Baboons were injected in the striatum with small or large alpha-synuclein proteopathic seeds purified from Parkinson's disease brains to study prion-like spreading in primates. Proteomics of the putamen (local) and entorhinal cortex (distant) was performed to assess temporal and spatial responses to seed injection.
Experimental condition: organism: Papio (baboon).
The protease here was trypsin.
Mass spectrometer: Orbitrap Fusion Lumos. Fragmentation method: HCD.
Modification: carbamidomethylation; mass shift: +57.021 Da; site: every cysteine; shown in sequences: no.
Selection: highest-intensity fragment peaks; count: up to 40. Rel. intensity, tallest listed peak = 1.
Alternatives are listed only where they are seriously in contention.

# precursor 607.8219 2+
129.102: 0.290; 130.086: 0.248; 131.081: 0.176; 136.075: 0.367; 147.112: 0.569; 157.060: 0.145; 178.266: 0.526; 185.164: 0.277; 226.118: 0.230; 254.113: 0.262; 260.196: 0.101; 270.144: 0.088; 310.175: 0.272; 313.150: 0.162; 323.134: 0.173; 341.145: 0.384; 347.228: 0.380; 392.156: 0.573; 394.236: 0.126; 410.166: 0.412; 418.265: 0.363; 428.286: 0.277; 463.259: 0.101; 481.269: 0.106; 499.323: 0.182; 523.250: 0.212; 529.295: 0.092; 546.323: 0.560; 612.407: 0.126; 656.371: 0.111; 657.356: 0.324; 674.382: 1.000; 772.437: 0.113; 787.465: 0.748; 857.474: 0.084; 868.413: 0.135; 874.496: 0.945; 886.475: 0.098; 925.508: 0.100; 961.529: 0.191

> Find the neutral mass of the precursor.
In daltons, 1213.629, from (m/z − 1.00728) × 2.

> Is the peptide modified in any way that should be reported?
Yes, it carries cyclisation to pyroglutamate on the N-terminus.

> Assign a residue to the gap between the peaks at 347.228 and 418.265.
The gap is 71.037, which matches alanine (A), residue mass 71.037.

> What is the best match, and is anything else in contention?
{"[Gln->pyro-Glu]-QAASSLQQASLK": "high, 99%"}

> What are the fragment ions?
129.102 [y1-H2O], 130.086 [y1-NH3], 147.112 [y1], 226.118 [a3], 254.113 [b3], 260.196 [y2], 313.150 [a4], 323.134 [b4-H2O], 341.145 [b4], 347.228 [y3], 394.236 [y7²⁺], 410.166 [b5-H2O], 418.265 [y4], 481.269 [y9²⁺], 523.250 [b6-H2O], 529.295 [y5-NH3], 546.323 [y5], 656.371 [y6-H2O], 657.356 [y6-NH3], 674.382 [y6], 787.465 [y7], 857.474 [y8-NH3], 868.413 [b9], 874.496 [y8], 961.529 [y9]

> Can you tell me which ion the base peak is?
You are looking at y6 at m/z 674.382, which corresponds to the last 6 residues (QQASLK), charge 1+.

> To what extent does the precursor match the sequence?
The computed m/z is 607.8224; the error is therefore -0.8 ppm.

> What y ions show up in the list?
y1, y2, y3, y4, y5, y6, y7, y8 and y9.